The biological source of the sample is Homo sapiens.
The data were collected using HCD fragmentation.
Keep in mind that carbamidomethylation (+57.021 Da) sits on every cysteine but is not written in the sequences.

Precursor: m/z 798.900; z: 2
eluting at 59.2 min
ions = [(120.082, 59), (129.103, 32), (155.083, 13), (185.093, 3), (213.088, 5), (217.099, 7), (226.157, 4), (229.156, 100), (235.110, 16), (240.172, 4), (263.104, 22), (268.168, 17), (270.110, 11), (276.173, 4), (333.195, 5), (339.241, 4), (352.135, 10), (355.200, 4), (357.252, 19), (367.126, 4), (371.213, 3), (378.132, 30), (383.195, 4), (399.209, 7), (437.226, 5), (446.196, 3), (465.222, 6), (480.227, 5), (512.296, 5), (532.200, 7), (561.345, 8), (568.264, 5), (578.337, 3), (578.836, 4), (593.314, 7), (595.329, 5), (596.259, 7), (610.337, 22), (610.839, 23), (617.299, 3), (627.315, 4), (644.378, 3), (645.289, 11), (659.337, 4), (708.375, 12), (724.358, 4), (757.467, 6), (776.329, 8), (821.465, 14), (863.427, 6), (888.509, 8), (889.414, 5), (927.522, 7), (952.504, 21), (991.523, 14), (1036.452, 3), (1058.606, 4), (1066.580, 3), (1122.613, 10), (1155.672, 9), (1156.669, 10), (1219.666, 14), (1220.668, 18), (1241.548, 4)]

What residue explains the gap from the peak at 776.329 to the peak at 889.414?
Delta = 113.085; match: leucine or isoleucine (L/I) (residue mass 113.084).

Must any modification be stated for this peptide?
Yes, the following: oxidation on M9.

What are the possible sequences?
- FDDPGLMLM[+15.9949]GFKPL	firm, 99%

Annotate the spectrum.
120.082 immonium F, 155.083 internal PG, 185.093 internal DP-28, 213.088 internal DP, 226.157 internal KP, 229.156 y2, 235.110 a2, 263.104 b2, 268.168 internal PGL, 270.110 internal DPG, 276.173 internal FK, 333.195 internal GFK, 339.241 y3-18, 352.135 internal M[+15.9949]GF, 357.252 y3, 378.132 b3, 383.195 internal DPGL, 399.209 internal PGLM, 465.222 internal LM[+15.9949]GF, 480.227 internal M[+15.9949]GFK, 512.296 internal PGLML, 561.345 y5, 578.337 y11-64^2, 578.836 y11-64^2 iso1, 610.337 y11^2, 610.839 y11^2 iso1, 617.299 a6, 644.378 y6-64, 645.289 b6, 659.337 y12-17^2, 708.375 y6, 757.467 y7-64, 776.329 b7, 821.465 y7, 888.509 y8-64, 889.414 b8, 952.504 y8, 1036.452 b9, 1122.613 y10, 1155.672 y11-64, 1156.669 y11-64 iso1, 1219.666 y11, 1220.668 y11 iso1

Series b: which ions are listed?
b2, b3, b6, b7, b8 and b9.

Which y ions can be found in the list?
y2, y3, y5, y6, y7, y8, y10 and y11.

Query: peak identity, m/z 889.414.
The ion at m/z 889.414 is b8, corresponding to the first 8 residues (FDDPGLML), charge 1+.

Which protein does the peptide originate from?
X-ray repair cross-complementing protein 6 (XRCC6, P12956), residues 340 to 353.